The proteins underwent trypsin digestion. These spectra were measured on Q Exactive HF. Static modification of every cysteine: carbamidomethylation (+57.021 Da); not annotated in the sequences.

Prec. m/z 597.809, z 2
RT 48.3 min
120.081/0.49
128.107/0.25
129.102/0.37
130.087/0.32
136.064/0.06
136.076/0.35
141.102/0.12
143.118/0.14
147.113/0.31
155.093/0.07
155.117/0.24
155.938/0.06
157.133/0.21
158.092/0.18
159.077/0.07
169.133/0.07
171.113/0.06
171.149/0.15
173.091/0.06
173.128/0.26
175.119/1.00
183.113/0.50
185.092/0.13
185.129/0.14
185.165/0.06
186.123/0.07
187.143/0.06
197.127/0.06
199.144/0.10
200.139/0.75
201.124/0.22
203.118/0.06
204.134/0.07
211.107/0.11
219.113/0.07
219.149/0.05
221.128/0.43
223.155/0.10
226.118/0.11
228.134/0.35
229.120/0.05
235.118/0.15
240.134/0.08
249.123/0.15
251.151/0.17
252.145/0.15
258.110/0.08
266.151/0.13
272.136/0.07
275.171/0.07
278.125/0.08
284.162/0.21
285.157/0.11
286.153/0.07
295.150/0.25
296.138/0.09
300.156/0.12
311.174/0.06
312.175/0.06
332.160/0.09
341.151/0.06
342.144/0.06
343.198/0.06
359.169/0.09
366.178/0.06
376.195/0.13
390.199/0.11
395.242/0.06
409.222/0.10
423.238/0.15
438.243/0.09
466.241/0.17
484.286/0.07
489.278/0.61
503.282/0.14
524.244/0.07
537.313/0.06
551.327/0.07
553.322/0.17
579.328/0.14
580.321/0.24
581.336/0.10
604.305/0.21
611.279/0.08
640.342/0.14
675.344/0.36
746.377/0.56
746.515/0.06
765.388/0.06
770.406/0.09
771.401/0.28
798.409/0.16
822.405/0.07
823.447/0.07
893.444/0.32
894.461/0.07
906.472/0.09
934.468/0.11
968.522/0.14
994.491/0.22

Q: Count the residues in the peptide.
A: 11 residues in total.

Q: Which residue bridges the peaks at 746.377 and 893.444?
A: The separation is 147.067, consistent with phenylalanine (F) at residue mass 147.068.

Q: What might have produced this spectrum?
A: VTTFAADISNR
Assignment confidence: 0.99

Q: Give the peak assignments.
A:
175.12 → y1
376.20 → y3
489.28 → y4
604.31 → y5
675.34 → y6
746.38 → y7
893.44 → y8
994.49 → y9
201.12 → b2
158.09 → y1-NH3
272.14 → y2-NH3
359.17 → y3-NH3
183.11 → b2-H2O
284.16 → b3-H2O
173.13 → a2
258.11 → AAD internal
300.16 → ADI internal
120.08 → imm(F)
Probably co-isolated: NIGISAHIDAGK [z=2] - y1 147.11, y2 204.13, b2 228.13, y3 275.17, b3 285.16, y4 390.20, y5 503.28, y6 640.34, y8 798.41, y10 968.52